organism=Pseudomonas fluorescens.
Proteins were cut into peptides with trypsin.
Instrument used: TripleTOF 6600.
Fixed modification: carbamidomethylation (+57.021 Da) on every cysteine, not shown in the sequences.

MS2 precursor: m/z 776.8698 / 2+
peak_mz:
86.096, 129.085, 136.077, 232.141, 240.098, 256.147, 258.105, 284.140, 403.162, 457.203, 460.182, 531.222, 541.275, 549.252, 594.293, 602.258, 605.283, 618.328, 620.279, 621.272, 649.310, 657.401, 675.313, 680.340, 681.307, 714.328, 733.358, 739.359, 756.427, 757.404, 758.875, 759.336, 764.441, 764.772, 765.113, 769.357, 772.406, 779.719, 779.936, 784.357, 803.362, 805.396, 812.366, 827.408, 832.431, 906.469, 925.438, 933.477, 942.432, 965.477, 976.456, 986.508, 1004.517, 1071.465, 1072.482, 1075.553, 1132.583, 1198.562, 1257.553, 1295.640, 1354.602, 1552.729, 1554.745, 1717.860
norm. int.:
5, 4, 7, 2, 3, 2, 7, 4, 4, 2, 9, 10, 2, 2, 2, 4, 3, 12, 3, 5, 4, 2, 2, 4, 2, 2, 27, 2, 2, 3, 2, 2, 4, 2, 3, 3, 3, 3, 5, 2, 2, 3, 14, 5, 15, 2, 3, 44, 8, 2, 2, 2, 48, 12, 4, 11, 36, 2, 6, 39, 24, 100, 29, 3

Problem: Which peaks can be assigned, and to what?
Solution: [(86.096, "imm(L/I)"), (136.077, "imm(Y)"), (232.141, "y2"), (240.098, "b2-H2O"), (258.105, "b2"), (403.162, "b3-H2O"), (460.182, "b4-H2O"), (531.222, "b5-H2O"), (602.258, "b6-H2O"), (618.328, "y5"), (620.279, "b6"), (733.358, "y6"), (739.359, "b13++"), (803.362, "b8-NH3"), (832.431, "y7"), (933.477, "y8"), (986.508, "y9-H2O"), (1004.517, "y9"), (1075.553, "y10"), (1132.583, "y11"), (1295.640, "y12")]

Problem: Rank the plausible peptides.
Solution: EQYGAATVDSWLRG (almost certain, 99%)

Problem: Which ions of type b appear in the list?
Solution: b2, b6 and b13.

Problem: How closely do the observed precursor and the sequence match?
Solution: Theoretical m/z 776.8732; mass error -4.3 ppm.

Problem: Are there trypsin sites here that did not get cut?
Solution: Yes, 1: after R13.

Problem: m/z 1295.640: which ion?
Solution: The peak at m/z 1295.640 is the ion y12, which here means the last 12 residues (YGAATVDSWLRG), charge 1+.